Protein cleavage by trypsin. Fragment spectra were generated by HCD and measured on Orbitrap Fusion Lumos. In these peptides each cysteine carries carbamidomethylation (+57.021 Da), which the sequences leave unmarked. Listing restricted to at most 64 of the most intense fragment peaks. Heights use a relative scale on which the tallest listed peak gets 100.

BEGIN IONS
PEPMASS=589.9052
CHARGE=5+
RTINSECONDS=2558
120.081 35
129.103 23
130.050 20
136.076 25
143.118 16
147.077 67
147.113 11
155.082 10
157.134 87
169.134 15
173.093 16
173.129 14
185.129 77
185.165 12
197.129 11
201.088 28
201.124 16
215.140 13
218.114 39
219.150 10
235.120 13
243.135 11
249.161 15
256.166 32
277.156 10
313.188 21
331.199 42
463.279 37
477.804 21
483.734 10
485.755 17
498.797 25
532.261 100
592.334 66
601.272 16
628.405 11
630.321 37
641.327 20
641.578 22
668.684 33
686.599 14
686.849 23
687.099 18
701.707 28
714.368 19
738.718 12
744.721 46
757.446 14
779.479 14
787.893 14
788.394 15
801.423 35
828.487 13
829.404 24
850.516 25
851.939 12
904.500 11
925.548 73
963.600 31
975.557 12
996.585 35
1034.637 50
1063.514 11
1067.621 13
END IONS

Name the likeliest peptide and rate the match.
* ALQACGLEVTSIKDVTPVPHN[Deamidated]GCRPPK	good

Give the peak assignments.
532.261 [y9^2], 157.134 [a2], 185.129 [b2], 744.721 [b21^3], 630.321 [y11^2], 801.423 [y22^3], 668.684 [y18^3], 701.707 [y19^3], 829.404 [y7], 129.103 [y1-H2O], 313.188 [b3], 714.368 [b7], 601.272 [b6], 788.394 [y14^2+i], 249.161 [y4^2], 787.893 [y14^2], 851.939 [y15^2], 1063.514 [y9], 147.113 [y1], 483.734 [y8^2]

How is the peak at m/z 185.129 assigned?
You are looking at b2 at m/z 185.129, which corresponds to the first 2 residues (AL), charge 1+.

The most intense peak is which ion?
Identity of m/z 532.261: y9^2 - the last 9 residues (PHNGCRPPK), charge 2+.